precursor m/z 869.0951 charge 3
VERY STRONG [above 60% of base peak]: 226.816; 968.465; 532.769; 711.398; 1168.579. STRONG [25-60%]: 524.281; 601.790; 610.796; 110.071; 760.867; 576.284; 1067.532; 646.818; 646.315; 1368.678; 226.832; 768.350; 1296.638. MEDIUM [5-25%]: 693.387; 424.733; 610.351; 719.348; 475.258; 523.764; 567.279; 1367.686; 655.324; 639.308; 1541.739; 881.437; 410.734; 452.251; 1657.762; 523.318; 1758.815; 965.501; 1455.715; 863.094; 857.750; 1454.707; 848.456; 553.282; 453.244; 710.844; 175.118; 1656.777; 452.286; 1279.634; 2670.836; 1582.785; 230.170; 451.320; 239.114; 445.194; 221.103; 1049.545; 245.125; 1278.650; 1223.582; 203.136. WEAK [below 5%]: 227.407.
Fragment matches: 968.465 (y8); 532.769 (b7++); 711.398 (b4); 1168.579 (y10); 524.281 (y4); 610.796 (b9-H2O++); 110.071 (immonium H); 760.867 (b12-H2O++); 576.284 (b8++); 1067.532 (y9); 646.818 (b10-H2O++ 13C); 646.315 (b10-H2O++); 1368.678 (y12 13C); 768.350 (y6); 1296.638 (y11); 693.387 (b4-H2O); 424.733 (b5++); 610.351 (b3); 719.348 (b11++); 475.258 (b6++); 523.764 (b7-H2O++); 567.279 (b8-H2O++); 1367.686 (y12); 655.324 (b10++); 639.308 (y5); 1541.739 (y14); 881.437 (y7); 523.318 (b2); 1455.715 (y13 13C); 863.094 (parent-H2O+++); 1454.707 (y13); 848.456 (b5); 175.118 (y1); 1656.777 (y15); 452.286 (b1); 239.114 (int(TH)); 445.194 (int(SLED)); 221.103 (int(TH-H2O)); 245.125 (y2-NH3)
Match: [TMTpro]-FASTHTDSSAQTVSLEDYVSR 99%
Theoretical neutral mass: 2604.2628 Da; Explained intensity: 76%; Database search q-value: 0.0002; Observed mass: 2604.263 Da

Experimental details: The peptides come from proteins digested with trypsin. Measurements were performed with Orbitrap Fusion Lumos as the instrument.